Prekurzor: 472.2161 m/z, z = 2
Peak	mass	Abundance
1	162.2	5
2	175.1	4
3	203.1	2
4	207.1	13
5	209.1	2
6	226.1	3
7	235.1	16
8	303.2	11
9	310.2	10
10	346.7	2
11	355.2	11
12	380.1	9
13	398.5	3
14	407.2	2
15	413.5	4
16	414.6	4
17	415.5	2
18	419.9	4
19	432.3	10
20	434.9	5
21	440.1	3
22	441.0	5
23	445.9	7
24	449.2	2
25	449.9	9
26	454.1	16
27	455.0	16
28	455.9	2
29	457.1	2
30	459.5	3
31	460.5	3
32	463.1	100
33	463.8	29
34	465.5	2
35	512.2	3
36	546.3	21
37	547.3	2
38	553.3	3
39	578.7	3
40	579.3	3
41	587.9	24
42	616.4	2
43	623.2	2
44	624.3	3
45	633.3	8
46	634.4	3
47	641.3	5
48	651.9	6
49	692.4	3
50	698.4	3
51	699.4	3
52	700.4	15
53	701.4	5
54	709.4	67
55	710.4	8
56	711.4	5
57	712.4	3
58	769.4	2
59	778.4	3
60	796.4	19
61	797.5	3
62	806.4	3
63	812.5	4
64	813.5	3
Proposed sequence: FSYNEQR
Match confidence: high
Calculated monoisotopic mass: 942.4195 Da | Error: -2.0 ppm | Intensity explained: 56% | Backbone bonds with an ion: 6 of 6 | Protein: ABC-type transport system, ATP-binding protein (CD630_14050, Q18BS1) | Location: 565-571 | Species: Clostridioides difficile | Precursor neutral mass: 942.418 Da | Order taken from the database: none
Identified fragments: 175.1 [y1], 207.1 [a2], 235.1 [b2], 303.2 [y2], 355.2 [y5^2], 380.1 [b3-18], 432.3 [y3], 463.1 [parent-18^2], 512.2 [b4], 546.3 [y4], 547.3 [y4 13C], 623.2 [b5-18], 624.3 [b5-17], 641.3 [b5], 692.4 [y5-17], 709.4 [y5], 710.4 [y5 13C], 769.4 [b6], 778.4 [y6-18], 796.4 [y6], 797.5 [y6 13C]

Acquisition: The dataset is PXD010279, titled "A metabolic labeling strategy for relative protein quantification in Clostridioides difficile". The sample comes from Clostridioides difficile 630. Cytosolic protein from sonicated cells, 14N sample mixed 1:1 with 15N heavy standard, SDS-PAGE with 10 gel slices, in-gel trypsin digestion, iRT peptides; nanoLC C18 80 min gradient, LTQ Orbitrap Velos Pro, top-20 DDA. Sample conditions: strain: 630Δerm; material: cells; extract: cytosolic protein fraction; medium: brain heart infusion (BHI) complex medium; time: late exponential phase; internal standard: 15N-labelled cells grown on 15N-CDCM. Proteolytic enzyme: trypsin. Instrument used: LTQ Orbitrap Velos. Fragmentation used: CID. Fragments were measured at unit resolution, so match them within 0.5 m/z.